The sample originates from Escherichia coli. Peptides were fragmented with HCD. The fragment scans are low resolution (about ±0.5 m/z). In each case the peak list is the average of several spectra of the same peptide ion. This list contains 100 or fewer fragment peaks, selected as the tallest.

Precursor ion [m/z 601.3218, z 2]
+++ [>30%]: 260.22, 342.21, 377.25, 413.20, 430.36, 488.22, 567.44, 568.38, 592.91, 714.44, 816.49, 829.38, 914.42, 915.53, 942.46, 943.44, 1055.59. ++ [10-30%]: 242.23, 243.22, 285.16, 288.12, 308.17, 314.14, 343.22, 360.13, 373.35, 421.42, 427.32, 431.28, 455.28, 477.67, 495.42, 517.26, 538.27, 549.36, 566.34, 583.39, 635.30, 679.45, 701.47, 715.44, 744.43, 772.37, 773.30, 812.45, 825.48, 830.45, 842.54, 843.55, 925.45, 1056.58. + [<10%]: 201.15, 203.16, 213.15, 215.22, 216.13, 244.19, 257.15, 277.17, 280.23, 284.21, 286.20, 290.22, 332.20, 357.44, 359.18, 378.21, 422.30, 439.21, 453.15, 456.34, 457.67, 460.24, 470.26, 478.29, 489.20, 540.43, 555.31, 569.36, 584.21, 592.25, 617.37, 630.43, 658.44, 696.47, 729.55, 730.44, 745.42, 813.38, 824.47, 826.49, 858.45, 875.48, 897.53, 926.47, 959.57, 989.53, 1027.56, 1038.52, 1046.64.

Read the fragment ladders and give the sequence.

The precursor appears at m/z 601.3218 with charge 2+; its neutral mass is 1200.629 Da.

For the y series, read from the C-terminus and start from water plus a proton (19.018):
y2 260.22: +241.20 = a gap that may be K/Q + L/I (this step gives no order)
y3 373.35: +113.13 = L/I
y4 430.36: +57.01 = G
y5 567.44: +137.08 = H
y6 714.44: +147.00 = F
y7 842.54: +128.10 = K/Q
y8 989.53: +146.99 = F
Whole peptide (MH+) minus the last y ion: 212.11 = a gap that may be D + P, or L/I + V (this step gives no order)

Series: b; read from: N-terminus; start: a proton (1.007):
b2 213.15: +212.14 = a gap that may be D + P, or L/I + V (this step gives no order)
b3 360.13: +146.98 = F
b4 488.22: +128.09 = K/Q
b5 635.30: +147.08 = F
b6 772.37: +137.07 = H
b7 829.38: +57.01 = G
b8 942.46: +113.08 = L/I
b9 1055.59: +113.13 = L/I
Gap between the last b ion and the whole peptide (MH+, less water): 128.04 = K/Q

Partial sequence: (212.14 Da)F(K/Q)FHGLL(K/Q). I and L are not distinguished.

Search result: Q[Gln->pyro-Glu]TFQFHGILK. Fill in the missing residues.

212.14 Da is Q[Gln->pyro-Glu]T, whose residues add up to 212.080.
Calculated mass 1200.629 Da; observed 1200.629 Da.

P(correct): 0.99
Peak annotations:
y6+	714.44
b8+	942.46
y4+	430.36
b7+	829.38
y5+	567.44
y2+	260.22
b4+	488.22
b8+ isotope	943.44
y5+ isotope	568.38
b9+	1055.59
b3-H2O+	342.21
b6+	772.37
y7-NH3+	825.48
y6+ isotope	715.44
b7+ isotope	830.45
y7+	842.54
b9+ isotope	1056.58
y8++	495.42
b3+	360.13
b5+	635.30
y4+ isotope	431.28
b6+ isotope	773.30
y7+ isotope	843.55
y3+	373.35
b8-NH3+	925.45
y2-H2O+	242.23
b7-NH3+	812.45
y7-NH3+ isotope	826.49
b4-H2O+	470.26
b2+	213.15
b9-NH3+	1038.52
a9+	1027.56
a4+	460.24
y8+	989.53
b4+ isotope	489.20
y5++	284.21
b5-H2O+	617.37
b8-NH3+ isotope	926.47
a3+	332.20
b7-NH3+ isotope	813.38